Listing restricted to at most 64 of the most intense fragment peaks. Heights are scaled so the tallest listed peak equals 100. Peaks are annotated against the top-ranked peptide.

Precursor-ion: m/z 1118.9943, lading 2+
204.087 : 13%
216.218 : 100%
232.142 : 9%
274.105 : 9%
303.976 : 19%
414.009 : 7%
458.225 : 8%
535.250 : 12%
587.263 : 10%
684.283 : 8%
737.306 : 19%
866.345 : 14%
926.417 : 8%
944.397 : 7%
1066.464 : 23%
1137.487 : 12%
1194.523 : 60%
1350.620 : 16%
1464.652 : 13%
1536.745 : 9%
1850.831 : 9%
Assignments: 232.14 -> y(2) +GR; 535.25 -> y(5) +SSE; 737.31 -> y(7) +SD; 866.35 -> y(8) +E; 1066.46 -> y(10) +SL; 1137.49 -> y(11) +A; 1194.52 -> y(12) +G; 1350.62 -> y(14) +GV; 1464.65 -> y(15) +N; 1850.83 -> y(19); 274.11 -> b(3) +DTG; 458.23 -> b(5) +LA; 587.26 -> b(6) +E; 944.40 -> b(10); 684.28 -> b(7)-H2O
Likeliest peptide: DTGLAEDANGVGASLESDSSEGR (very strong, 99%)
Elemental formula: C87H141N27O42
Theoretical neutral mass: 2235.9727 Da
Error: +0.6 ppm
Species: Danio rerio
Neutral mass: 2235.974 Da

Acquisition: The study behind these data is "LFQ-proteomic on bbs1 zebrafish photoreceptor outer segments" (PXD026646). The sample comes from Danio rerio. Experimental condition: material: photoreceptor outer segments (retina); genotype: wild type sibling; time: adult, 5 months; extract: sucrose gradient enriched outer segments. Cleavage enzyme: trypsin. Spectra from Q Exactive HF, fragmentation method HCD.